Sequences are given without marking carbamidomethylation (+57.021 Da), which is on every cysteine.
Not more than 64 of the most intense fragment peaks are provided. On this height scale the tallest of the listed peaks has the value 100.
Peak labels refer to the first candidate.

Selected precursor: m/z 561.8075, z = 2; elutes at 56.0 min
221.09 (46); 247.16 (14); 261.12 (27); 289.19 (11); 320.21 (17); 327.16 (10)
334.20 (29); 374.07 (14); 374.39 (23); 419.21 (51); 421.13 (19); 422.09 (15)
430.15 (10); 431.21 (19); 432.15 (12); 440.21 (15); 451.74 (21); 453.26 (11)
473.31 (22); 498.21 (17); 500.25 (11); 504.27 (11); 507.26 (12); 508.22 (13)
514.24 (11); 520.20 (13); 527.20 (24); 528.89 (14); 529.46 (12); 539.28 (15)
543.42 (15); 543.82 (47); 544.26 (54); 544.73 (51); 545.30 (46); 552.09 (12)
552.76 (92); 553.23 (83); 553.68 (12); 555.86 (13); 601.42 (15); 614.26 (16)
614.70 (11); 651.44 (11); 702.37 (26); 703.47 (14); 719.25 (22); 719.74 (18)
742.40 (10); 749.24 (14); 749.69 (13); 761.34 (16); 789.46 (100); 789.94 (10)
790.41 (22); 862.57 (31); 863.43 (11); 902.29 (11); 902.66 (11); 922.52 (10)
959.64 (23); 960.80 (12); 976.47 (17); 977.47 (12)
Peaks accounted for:
- b2, 221.09
- y2, 261.12
- b3, 334.20
- y3, 374.39
- b4, 421.13
- y4, 473.31
- b5-H2O, 504.27
- parent-H2O²⁺, 552.76
- y5, 601.42
- y6, 702.37
- y6 13C, 703.47
- b7, 749.24
- y7, 789.46
- b8, 862.57
- b8 13C, 863.43
- y8, 902.66
- y9, 959.64
- y9 13C, 960.80
- b9, 976.47
- b9 13C, 977.47
Likeliest peptide: YGLSTQVINK
Probability: 99%
Modifications: none | Chemical formula: C50H83N13O16 | Calculated mass: 1121.6081 Da | Backbone bonds with an ion: 9 of 9 | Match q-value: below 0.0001 | Source protein: Uncharacterized protein (AB1Y20_023066, A0AB34JDB2)

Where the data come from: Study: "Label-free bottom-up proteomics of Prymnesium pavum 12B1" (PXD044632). organism=Prymnesium parvum. Conditions of this sample: strain: 12B1; material: lyophilized cell pellet; extract: tryptic peptides (urea/SDS lysate). Enzymatic digestion was performed using trypsin. Run on Orbitrap Fusion, fragmented with CID. The fragment scans are low resolution (about ±0.5 m/z).